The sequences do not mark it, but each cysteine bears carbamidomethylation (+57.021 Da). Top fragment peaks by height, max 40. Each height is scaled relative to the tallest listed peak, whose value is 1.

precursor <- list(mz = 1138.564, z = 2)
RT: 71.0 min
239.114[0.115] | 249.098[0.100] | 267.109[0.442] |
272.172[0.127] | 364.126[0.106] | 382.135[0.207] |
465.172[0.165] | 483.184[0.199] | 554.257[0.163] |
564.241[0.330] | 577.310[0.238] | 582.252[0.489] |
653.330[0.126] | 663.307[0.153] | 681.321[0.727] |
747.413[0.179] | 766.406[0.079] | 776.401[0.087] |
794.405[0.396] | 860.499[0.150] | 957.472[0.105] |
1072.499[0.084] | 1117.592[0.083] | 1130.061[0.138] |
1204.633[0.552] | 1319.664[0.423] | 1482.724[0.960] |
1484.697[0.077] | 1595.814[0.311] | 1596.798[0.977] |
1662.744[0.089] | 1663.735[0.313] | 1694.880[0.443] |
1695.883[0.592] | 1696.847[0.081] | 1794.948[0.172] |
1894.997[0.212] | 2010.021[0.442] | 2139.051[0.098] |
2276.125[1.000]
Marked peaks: {"a2": 239.114, "b2-H2O": 249.098, "b2": 267.109, "y2": 272.172, "b3-H2O": 364.126, "b3": 382.135, "b4-H2O": 465.172, "b4": 483.184, "a5": 554.257, "b5-H2O": 564.241, "y5": 577.310, "b5": 582.252, "a6": 653.330, "b6-H2O": 663.307, "b6": 681.321, "y7": 747.413, "a7": 766.406, "b7-H2O": 776.401, "b7": 794.405, "y8": 860.499, "b8": 957.472, "b9": 1072.499, "y10": 1117.592, "parent-NH3++": 1130.061, "y11": 1204.633, "y12": 1319.664, "y13": 1482.724, "y14": 1595.814, "y15": 1694.880, "y15 M+1": 1695.883, "y17": 1894.997, "y18": 2010.021, "y19": 2139.051, "parent": 2276.125}
Candidate: HEDTVVIYDSQELGIFSAPR
ID confidence: 99%
Other candidates: none
Chemical formula: C101H154N26O34
Calculated monoisotopic mass: 2275.1121 Da
Intensity explained: 85%
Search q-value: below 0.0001
Observed mass: 2275.113 Da
Order not fixed by the main ion series: Q11-E12, G14-I15, F16-A18, P19-R20

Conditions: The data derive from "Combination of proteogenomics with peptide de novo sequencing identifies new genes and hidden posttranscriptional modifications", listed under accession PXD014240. In terms of species, the sample is from Sordaria macrospora. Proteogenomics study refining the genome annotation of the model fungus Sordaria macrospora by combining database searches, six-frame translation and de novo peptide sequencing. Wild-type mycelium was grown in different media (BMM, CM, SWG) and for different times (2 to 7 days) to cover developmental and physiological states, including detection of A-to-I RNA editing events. Experimental condition: strain: R19027 (wild type); genotype: wild type; genome: PRJNA391581; material: mycelium; time: 7 days; medium: BMM liquid medium; method: trypsin digestion, pH 8. Protein cleavage by trypsin.